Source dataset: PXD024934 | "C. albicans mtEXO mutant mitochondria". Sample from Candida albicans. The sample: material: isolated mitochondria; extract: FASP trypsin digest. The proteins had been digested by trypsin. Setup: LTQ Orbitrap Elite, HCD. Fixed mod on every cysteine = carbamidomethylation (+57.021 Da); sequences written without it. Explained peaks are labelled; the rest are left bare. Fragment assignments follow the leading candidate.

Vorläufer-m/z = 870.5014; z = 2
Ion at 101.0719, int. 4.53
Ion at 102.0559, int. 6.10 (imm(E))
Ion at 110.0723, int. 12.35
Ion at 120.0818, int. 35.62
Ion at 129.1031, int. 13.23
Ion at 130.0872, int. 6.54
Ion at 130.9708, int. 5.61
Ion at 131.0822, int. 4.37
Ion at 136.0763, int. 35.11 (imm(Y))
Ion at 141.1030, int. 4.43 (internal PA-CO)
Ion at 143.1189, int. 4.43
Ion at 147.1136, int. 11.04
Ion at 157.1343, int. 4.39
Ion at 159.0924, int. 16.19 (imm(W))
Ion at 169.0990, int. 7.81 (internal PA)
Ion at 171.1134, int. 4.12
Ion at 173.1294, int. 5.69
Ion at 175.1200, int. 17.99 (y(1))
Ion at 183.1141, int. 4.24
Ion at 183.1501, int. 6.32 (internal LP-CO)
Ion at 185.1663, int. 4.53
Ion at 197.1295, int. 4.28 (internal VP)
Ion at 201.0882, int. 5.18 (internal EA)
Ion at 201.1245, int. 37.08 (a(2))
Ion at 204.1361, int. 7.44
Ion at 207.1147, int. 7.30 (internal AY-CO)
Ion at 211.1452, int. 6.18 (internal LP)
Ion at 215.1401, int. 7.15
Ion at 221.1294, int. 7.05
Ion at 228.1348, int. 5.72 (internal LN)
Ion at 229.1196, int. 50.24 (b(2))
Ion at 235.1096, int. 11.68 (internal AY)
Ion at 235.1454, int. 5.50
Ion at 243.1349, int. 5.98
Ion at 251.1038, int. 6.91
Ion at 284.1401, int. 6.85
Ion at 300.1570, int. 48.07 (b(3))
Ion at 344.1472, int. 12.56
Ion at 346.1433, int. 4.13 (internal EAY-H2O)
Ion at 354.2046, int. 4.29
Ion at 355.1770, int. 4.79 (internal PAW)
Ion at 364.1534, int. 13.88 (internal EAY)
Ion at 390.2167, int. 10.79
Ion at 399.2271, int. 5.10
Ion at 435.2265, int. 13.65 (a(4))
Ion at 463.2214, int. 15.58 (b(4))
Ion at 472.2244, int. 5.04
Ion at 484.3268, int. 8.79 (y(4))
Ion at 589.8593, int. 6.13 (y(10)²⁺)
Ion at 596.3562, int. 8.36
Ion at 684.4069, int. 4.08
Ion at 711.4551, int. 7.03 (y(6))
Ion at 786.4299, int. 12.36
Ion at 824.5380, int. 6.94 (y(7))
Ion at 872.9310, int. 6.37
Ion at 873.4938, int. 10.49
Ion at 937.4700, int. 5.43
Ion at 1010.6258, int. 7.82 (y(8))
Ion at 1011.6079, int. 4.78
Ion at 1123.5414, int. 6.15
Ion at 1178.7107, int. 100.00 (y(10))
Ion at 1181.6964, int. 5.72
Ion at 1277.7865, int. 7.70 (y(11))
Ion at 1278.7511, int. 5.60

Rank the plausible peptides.
VEAYVPAWLNLPVIR
ID confidence: 99%

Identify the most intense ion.
m/z: 1178.7107 | Ion: y(10) | Description: the last 10 residues (PAWLNLPVIR), charge 1+

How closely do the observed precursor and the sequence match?
The error is +6.4 ppm, given a calculated m/z of 870.4958.

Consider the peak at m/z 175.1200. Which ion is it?
m/z 175.1200, ion y(1), the last residue (R), charge 1+.